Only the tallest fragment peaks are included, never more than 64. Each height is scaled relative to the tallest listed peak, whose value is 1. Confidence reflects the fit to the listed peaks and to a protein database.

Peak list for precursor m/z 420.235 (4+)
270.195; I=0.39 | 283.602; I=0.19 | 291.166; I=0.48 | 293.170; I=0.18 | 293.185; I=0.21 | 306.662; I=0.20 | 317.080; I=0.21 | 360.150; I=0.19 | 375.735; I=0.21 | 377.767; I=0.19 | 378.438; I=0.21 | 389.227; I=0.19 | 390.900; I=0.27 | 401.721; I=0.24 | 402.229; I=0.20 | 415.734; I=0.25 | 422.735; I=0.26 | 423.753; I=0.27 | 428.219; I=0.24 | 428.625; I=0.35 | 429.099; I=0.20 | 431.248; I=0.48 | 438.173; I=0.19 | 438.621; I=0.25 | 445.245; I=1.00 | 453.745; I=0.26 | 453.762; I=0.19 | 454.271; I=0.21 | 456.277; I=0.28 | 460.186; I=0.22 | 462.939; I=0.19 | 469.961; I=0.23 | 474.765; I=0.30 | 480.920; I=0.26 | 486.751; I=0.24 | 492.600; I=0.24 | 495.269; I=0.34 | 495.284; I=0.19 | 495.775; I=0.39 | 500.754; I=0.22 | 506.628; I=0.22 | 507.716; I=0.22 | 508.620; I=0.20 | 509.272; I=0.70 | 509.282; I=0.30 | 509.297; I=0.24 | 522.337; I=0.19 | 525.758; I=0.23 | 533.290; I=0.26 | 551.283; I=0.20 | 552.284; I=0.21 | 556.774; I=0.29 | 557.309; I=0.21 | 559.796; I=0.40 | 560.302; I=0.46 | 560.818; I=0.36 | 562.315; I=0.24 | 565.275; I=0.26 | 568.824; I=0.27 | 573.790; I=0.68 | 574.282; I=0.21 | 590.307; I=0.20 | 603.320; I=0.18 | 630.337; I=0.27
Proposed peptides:
* RIWRYNQELKSKG, 99%
PTMs: none; Matched intensity: 28%; Bonds covered: 7 of 12; Source protein: Mitochondrial pyruvate carrier 2 (Mpc2, Q9D023); Organism: Mus musculus; Measured neutral mass: 1676.911 Da; Order not fixed by the main ion series: R1-I2, R4-N6, S11-G13
Assignments:
291.166,y(3)
270.195,b(2)
456.277,b(3)
445.245,b(6)++
509.272,b(7)++
573.790,b(8)++
630.337,b(9)++
402.229,y(4)-NH3
603.320,y(10)-NH3++
500.754,b(7)-NH3++
565.275,b(8)-NH3++
415.734,parent-H2O++++

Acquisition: Derived from Mus musculus. Recorded for this sample: material: liver; extract: endogenous peptide extract. Enzyme: none (no digestion step). Spectra were acquired on timsTOF HT.